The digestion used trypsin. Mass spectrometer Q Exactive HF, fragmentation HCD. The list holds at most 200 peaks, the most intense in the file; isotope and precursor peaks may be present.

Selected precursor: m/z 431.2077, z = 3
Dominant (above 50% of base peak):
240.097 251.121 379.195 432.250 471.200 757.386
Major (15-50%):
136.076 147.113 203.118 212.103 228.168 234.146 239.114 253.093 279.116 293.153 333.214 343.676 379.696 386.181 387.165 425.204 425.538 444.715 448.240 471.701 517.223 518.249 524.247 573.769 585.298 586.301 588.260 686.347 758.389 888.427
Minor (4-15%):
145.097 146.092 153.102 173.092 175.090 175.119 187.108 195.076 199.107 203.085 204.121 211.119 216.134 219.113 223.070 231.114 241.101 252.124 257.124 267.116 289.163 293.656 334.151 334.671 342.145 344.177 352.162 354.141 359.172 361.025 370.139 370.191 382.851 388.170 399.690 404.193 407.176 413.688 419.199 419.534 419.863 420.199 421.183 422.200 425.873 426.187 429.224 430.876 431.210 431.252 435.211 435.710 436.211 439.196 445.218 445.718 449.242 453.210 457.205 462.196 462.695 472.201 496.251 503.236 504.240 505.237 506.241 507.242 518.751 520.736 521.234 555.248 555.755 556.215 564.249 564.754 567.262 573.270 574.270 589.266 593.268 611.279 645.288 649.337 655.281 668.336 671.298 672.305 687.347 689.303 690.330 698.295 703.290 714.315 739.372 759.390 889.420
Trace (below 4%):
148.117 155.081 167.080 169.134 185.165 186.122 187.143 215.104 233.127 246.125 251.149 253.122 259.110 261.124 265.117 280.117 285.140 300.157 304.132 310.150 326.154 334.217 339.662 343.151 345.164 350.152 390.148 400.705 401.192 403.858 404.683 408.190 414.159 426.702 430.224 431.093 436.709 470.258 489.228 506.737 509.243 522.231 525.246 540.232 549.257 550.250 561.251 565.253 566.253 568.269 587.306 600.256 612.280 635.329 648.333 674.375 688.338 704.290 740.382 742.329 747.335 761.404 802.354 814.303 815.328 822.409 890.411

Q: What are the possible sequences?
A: QQFMATHDVSK
Confidence: firm
Other candidates: none in contention

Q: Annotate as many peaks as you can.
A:
757.386: y7
379.195: y7^2
471.200: b8-18^2
251.121: internal FM-28
240.097: b2-17
425.204: precursor-18^3
585.298: y5
293.153: y5^2
448.240: y4
444.715: y8^2
686.347: y6
147.113: y1
343.676: y6^2
239.114: b2-18
234.146: y2
425.538: precursor-18^3 iso1
471.701: b8-18^2 iso1
758.389: y7 iso1
387.165: b3-17
333.214: y3
379.696: y7^2 iso1
386.181: b3-18
588.260: b5-18
518.249: y9^2
517.223: b4-18
253.093: internal HD
279.116: internal FM
573.769: y10-17^2
586.301: y5 iso1
888.427: y8
354.141: internal THD
445.218: y8^2 iso1
344.177: y6^2 iso1
175.090: internal MA-28
435.710: y8-18^2
687.347: y6 iso1
425.873: precursor-18^3 iso2
352.162: internal HDV
252.124: internal FM-28 iso1
472.201: b8-18^2 iso2
573.270: y10-18^2
689.303: b6-18
564.249: b10-18^2
739.372: y7-18
293.656: y5^2 iso1
370.191: y7-18^2
518.751: y9^2 iso1
145.097: internal AT-28
216.134: y2-18
520.736: b9-18^2
453.210: internal THDV
334.671: y6-18^2
203.085: internal MA
173.092: internal AT
439.196: internal HDVS
187.108: internal VS
436.211: y8-18^2 iso1
564.754: b10-18^2 iso1
574.270: y10-17^2 iso1
589.266: b5-18 iso1
241.101: b2-17 iso1
388.170: b3-17 iso1
257.124: b2
449.242: y4 iso1
431.210: precursor^3
407.176: internal QFM
445.718: y8^2 iso2
668.336: y6-18
404.193: b3
413.688: b7-18^2
759.390: y7 iso2
521.234: b9-18^2 iso1
350.152: internal FMA
565.253: b10-18^2 iso2
334.217: y3 iso1
304.132: internal MAT
155.081: internal AT-18
280.117: internal FM iso1
740.382: y7-18 iso1
310.150: internal ATH
215.104: internal DV
148.117: y1 iso1
587.306: y5 iso2
436.709: y8-18^2 iso2
509.243: y9-18^2

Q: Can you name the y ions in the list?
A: y1, y2, y3, y4, y5, y6, y7, y8 and y9.

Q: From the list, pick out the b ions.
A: b2 and b3.

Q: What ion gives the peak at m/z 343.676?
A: The peak at m/z 343.676 belongs to y6^2, i.e. the last 6 residues (THDVSK), charge 2+.